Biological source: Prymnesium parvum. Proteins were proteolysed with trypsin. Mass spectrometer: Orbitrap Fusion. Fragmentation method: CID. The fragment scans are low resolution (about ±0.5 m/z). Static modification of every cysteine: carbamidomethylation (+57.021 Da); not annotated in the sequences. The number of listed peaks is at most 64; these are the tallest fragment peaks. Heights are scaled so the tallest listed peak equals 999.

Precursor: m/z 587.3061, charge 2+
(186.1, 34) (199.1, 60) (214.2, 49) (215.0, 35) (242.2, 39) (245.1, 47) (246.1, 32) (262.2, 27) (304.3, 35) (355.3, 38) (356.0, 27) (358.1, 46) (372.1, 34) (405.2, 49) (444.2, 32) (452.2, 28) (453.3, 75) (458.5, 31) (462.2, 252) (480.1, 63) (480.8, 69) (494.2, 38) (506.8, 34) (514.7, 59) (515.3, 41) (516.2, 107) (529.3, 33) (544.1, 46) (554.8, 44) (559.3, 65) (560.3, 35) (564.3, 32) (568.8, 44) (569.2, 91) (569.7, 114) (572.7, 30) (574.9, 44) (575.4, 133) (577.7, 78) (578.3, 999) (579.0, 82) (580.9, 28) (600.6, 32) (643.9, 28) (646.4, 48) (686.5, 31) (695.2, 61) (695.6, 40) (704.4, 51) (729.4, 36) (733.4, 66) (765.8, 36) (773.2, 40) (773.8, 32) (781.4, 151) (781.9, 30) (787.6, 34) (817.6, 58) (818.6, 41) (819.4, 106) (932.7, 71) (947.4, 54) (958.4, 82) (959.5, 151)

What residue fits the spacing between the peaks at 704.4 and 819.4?
A difference of 115.0 is observed; it matches aspartate (D), residue mass 115.0.

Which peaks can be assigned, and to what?
- 214.2: a2
- 242.2: b2
- 304.3: y2
- 355.3: b3
- 405.2: y3
- 452.2: b4-H2O
- 453.3: b4-NH3
- 462.2: y4
- 575.4: y5
- 578.3: precursor-H2O^2
- 704.4: y6
- 819.4: y7

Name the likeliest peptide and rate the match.
* QLLDELGTER | 99%